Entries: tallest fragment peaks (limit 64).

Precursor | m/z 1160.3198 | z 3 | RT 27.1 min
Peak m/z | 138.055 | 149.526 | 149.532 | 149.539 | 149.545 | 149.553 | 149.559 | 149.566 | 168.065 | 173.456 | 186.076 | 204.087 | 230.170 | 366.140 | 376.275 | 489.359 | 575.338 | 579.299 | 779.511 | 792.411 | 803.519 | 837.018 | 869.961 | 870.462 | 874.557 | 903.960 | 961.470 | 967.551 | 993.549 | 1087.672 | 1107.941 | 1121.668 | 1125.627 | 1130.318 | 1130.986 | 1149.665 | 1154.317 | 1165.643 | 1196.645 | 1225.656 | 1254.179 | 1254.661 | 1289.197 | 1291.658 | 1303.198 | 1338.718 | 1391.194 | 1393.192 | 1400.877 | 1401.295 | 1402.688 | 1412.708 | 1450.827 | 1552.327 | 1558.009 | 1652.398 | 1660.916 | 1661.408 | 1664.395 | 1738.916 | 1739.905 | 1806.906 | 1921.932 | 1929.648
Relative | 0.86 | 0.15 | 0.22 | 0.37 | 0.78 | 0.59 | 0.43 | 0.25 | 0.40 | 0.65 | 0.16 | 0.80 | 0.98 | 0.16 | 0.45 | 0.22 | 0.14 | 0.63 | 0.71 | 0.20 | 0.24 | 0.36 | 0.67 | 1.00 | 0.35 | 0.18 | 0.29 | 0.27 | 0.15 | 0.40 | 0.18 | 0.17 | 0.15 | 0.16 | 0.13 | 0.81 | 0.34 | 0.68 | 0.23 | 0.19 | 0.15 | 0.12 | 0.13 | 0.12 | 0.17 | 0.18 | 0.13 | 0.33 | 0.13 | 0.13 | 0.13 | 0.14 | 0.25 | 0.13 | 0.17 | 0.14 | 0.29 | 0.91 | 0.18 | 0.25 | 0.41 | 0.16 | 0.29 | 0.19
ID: [TMT6plex]-SFDVNK[TMT6plex]PGC[Carbamidomethyl]EVDDLK[TMT6plex]GGVAGGSILK[TMT6plex] (confidence 0.90)
Calculated mass: 3477.9313 Da
Error: +1.8 ppm
Share of listed intensity explained: 43%
Bond coverage: 11 of 24
Observed mass: 3477.938 Da
Fragment assignments: 230.170 -> whole tag | 376.275 -> y1+ | 489.359 -> y2+ | 575.338 -> b6++ | 579.299 -> b3+ | 779.511 -> y12++ | 792.411 -> b5+ | 803.519 -> y6+ | 837.018 -> y13++ | 874.557 -> y7+ | 903.960 -> b12++ | 961.470 -> b13++ | 967.551 -> y22+++ | 1087.672 -> y10+ | 1121.668 -> a6+ | 1149.665 -> b6+ | 1154.317 -> precursor-H2O+++ | 1165.643 -> y19++ | 1196.645 -> b15++ | 1303.198 -> b18++ | 1338.718 -> b19++ | 1401.295 -> y21++ | 1450.827 -> y22++ | 1552.327 -> b24++ | 1558.009 -> y12+ | 1806.906 -> b12+ | 1921.932 -> b13+

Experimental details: The sample is from Homo sapiens. Sample conditions: material: sperm from semen; clinical group: normal. Proteins were cut into peptides with trypsin. Acquired on Orbitrap Fusion with HCD.